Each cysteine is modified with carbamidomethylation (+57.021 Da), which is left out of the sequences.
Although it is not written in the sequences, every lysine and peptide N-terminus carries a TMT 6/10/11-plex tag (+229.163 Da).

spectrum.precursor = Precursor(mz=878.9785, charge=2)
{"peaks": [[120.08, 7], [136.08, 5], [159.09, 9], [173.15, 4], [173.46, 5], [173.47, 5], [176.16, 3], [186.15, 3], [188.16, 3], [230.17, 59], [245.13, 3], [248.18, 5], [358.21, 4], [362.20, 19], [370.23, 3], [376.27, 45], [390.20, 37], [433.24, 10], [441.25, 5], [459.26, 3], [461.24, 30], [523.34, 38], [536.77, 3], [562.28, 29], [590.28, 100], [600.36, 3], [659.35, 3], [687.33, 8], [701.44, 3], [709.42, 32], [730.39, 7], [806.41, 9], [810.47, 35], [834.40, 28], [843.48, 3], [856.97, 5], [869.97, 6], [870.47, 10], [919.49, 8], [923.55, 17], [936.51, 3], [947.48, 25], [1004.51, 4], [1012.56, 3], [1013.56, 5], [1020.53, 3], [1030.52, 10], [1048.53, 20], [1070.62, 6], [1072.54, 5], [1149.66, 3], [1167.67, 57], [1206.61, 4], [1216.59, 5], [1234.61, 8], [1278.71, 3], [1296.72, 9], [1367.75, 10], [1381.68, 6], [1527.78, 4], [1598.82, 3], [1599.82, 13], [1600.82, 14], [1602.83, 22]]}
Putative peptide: CAEPFLTWFK (confidence 99%)
Theoretical neutral mass: 1755.9424 Da; Precursor mass error: +0.0 ppm; Backbone bonds with an ion: 9 of 9; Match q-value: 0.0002; Observed mass: 1755.942 Da
Explained peaks:
imm. F 120.08
imm. W 159.09
cleaved tag 230.17
PF internal 245.13
PFL internal 358.21
a1 362.20
y1 376.27
b1 390.20
a2 433.24
PFLT internal 459.26
b2 461.24
y2 523.34
a3 562.28
b3 590.28
b4 687.33
y3 709.42
a5 806.41
y4 810.47
b5 834.40
p-18^2+ 869.97
p-18^2+ 13C 870.47
a6 919.49
y5 923.55
b6 947.48
a7 1020.53
b7-18 1030.52
b7 1048.53
y6 1070.62
y7-18 1149.66
y7 1167.67
a8 1206.61
b8-18 1216.59
b8 1234.61
y8-18 1278.71
y8 1296.72
y9 1367.75
b9 1381.68

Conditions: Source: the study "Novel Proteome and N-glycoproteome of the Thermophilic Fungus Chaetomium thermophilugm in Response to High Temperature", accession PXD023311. Sample origin: Thermochaetoides thermophila. Conditions of this sample: strain: CGMCC 3.17990; material: mycelium; medium: CCM medium; time: 3 days growth; temperature: 30, 50 and 55 °C mixed in one TMT set; fraction: 3. The digest was prepared with trypsin. Fragment spectra were generated by HCD and measured on Q Exactive Plus.